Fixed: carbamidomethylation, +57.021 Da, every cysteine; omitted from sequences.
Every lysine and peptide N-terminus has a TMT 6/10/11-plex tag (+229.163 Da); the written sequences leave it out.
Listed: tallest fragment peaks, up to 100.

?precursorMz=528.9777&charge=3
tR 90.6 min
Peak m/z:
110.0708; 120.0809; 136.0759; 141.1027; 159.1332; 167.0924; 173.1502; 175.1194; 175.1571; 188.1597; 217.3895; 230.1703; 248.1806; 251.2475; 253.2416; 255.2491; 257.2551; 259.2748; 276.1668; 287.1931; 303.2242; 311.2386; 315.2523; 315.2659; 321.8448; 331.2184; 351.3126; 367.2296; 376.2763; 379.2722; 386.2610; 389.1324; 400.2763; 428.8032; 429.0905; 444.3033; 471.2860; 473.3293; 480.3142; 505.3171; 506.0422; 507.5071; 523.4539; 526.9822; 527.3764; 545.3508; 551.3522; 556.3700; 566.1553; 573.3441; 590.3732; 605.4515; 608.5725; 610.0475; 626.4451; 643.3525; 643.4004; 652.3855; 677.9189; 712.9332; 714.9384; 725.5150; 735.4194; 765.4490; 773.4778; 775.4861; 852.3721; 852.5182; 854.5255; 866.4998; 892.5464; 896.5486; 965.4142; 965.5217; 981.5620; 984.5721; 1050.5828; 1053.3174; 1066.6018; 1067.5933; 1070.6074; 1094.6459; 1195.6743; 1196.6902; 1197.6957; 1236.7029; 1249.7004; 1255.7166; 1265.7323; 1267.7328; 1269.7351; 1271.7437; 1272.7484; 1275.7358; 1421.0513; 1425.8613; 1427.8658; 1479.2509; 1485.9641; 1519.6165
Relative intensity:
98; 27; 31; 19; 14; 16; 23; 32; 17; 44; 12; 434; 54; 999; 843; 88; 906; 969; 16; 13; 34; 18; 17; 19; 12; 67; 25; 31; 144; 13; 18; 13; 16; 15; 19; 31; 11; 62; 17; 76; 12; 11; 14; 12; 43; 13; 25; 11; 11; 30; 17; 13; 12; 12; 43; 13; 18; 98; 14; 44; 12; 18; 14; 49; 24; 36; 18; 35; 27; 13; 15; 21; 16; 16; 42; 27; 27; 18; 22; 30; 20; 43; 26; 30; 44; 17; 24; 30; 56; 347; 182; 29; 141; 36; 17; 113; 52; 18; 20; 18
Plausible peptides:
1. HLAVDISM(+15.99)PK (90%)
Modified residues: oxidation on M8
Chemical formula: C65[13C]8H123N15[15N]2O19S
Precursor error: +0.1 ppm
Matched intensity: 12%
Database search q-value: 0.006
Order not fixed by the main ion series: V4-D5, I6-M8
Fragment ions:
  110.07 imm. H
  230.17 intact tag
  367.23 b1
  376.28 y1
  473.33 y2
  480.31 b2
  551.35 b3
  556.37 y3-CH4SO
  643.40 y4-CH4SO
  765.45 b5

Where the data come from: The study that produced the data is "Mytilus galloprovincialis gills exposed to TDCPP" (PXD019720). Organism(s): Mytilus galloprovincialis. The sample: run type: fraction series; material: gills; mixed conditions: control, solvent control (acetone) and TDCPP 10 µg/L at 7 and 28 days; extract: high pH reversed-phase peptide fraction; fraction: fraction 6. Protease used: trypsin. Acquisition was done on LTQ Orbitrap Elite.